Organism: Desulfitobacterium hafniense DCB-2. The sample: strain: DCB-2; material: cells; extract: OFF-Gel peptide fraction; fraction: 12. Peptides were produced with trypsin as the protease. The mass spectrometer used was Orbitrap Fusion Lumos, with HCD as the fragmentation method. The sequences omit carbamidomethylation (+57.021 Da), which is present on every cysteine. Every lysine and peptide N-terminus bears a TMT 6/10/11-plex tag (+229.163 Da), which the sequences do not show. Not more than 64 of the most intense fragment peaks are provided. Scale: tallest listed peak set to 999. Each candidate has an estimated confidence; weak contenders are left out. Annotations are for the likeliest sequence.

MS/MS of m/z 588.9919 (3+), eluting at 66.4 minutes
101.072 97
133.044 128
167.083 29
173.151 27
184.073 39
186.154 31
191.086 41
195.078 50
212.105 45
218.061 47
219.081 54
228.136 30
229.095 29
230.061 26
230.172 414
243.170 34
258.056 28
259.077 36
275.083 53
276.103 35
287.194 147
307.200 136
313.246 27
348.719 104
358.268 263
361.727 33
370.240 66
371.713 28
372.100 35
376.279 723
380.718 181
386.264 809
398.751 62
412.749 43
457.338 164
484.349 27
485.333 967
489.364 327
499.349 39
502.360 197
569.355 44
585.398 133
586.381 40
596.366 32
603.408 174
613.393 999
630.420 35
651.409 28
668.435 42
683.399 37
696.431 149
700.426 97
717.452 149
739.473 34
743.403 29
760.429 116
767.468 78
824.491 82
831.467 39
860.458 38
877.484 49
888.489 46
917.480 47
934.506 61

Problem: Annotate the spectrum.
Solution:
376.28 y1
489.36 y2
603.41 y3
717.45 y4
877.48 y5
934.51 y6
287.19 b1
386.26 b2
485.33 b3
613.39 b4
760.43 b5
831.47 b6
888.49 b7
585.40 y3-H2O
586.38 y3-NH3
700.43 y4-NH3
860.46 y5-NH3
917.48 y6-NH3
596.37 b4-NH3
696.43 b5-CH4SO
743.40 b5-NH3
767.47 b6-CH4SO
824.49 b7-CH4SO
358.27 a2
457.34 a3
191.09 internal-M[Oxidation]A-CO
218.06 internal-GC
219.08 internal-M[Oxidation]A
228.14 internal-VQ
229.10 internal-NN
275.08 internal-CN
276.10 internal-QM[Oxidation]
101.07 imm(Q)
133.04 imm(C(cam))
230.17 cleaved tag

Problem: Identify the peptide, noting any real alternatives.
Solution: GVVQM[Oxidation]AGCNNLK
Confidence: 99%